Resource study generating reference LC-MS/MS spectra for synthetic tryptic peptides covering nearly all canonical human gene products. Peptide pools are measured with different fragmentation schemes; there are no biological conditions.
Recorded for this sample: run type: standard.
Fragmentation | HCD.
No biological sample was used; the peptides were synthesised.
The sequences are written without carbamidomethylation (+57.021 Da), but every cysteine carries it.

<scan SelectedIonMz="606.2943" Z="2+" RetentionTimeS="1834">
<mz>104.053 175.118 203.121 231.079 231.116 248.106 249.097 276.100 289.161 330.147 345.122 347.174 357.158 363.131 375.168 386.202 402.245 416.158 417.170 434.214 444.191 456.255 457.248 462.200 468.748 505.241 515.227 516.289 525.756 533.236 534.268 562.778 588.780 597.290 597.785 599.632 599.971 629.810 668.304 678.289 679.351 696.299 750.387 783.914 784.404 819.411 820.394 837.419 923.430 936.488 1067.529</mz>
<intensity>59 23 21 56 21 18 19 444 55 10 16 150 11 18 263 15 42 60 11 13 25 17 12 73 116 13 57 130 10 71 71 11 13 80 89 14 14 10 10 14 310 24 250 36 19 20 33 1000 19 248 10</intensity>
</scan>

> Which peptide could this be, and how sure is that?
SGMVSAYNLNR
Confidence in the match: 0.99
Other contenders: nothing close

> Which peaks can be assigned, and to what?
{"imm. M": 104.053, "y1+": 175.118, "int MV-CO": 203.121, "int MV": 231.116, "a3+": 248.106, "b3+": 276.100, "y2+": 289.161, "a4+": 347.174, "b4-H2O+": 357.158, "b4+": 375.168, "y3+": 402.245, "b5-H2O+": 444.191, "b5+": 462.200, "y8++": 468.748, "a6+": 505.241, "b6-H2O+": 515.227, "y4+": 516.289, "y9-NH3++": 525.756, "b6+": 533.236, "y9++": 534.268, "y10++": 562.778, "parent-H2O++": 597.290, "parent-NH3++": 597.785, "a7+": 668.304, "b7-H2O+": 678.289, "y5+": 679.351, "b7+": 696.299, "y6+": 750.387, "y7-H2O+": 819.411, "y7-NH3+": 820.394, "y7+": 837.419, "b9+": 923.430, "y8+": 936.488, "y9+": 1067.529}

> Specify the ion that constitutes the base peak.
The ion at m/z 837.419 is y7+, corresponding to the last 7 residues (SAYNLNR), charge 1+.

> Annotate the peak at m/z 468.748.
m/z: 468.748 | Ion: y8++ | Description: the last 8 residues (VSAYNLNR), charge 2+

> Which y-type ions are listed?
y1, y2, y3, y4, y5, y6, y7, y8, y9 and y10.